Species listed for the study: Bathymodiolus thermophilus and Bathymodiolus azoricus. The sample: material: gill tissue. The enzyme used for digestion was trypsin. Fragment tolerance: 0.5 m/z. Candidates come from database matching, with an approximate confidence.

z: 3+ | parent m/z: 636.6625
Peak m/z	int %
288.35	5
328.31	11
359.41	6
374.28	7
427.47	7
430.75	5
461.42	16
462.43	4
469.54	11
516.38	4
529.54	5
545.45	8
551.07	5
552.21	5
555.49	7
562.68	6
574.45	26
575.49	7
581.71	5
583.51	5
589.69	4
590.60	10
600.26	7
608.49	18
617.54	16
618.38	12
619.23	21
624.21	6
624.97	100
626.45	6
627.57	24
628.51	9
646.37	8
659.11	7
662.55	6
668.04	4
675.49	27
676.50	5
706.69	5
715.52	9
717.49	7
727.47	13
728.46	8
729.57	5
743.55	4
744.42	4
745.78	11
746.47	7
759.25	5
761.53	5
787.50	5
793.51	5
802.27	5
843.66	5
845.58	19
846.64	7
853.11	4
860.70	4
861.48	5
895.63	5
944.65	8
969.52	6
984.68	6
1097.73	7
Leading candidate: GFTLDNLSAENATLSNLK (firm)
Modifications: none
Theoretical neutral mass: 1906.9636 Da
Precursor error: +1.1 ppm
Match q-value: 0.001
Residues whose order the peaks leave open: G1-L4, D5-L7, S8-E10, N16-K18
Peak identities: [(374.28, "y3"), (461.42, "y4"), (574.45, "y5"), (675.49, "y6"), (746.47, "y7"), (860.70, "y8"), (745.78, "y14²⁺"), (761.53, "b7"), (617.54, "b12²⁺"), (608.49, "b12-H2O²⁺"), (715.52, "b14-H2O²⁺"), (462.43, "y4 M+1"), (575.49, "y5 M+1"), (676.50, "y6 M+1")]